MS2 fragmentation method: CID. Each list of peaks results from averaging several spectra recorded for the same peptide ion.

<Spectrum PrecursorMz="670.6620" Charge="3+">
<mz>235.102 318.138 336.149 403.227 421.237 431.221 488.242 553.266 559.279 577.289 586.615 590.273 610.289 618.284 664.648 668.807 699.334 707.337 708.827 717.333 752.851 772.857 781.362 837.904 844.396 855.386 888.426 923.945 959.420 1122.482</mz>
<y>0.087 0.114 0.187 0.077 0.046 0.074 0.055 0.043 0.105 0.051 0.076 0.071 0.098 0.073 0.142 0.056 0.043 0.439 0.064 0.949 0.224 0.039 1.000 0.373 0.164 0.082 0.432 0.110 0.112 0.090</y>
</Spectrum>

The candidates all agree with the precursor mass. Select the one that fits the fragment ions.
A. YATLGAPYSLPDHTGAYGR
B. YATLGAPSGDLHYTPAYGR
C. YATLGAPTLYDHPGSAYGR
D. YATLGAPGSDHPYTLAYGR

The answer is YATLGAPTLYDHPGSAYGR, option C.

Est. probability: 0.99
Labelled peaks:
553.266  y5
610.289  y6
707.337  y7
844.396  y8
959.420  y9
1122.482  y10
618.284  y11(2+)
668.807  y12(2+)
717.333  y13(2+)
752.851  y14(2+)
781.362  y15(2+)
837.904  y16(2+)
888.426  y17(2+)
923.945  y18(2+)
235.102  b2
336.149  b3
577.289  b6
772.857  b15(2+)
708.827  y13-NH3(2+)
318.138  b3-H2O
431.221  b4-H2O
488.242  b5-H2O
559.279  b6-H2O
664.648  parent-H2O(3+)
590.273  int(PTLYD)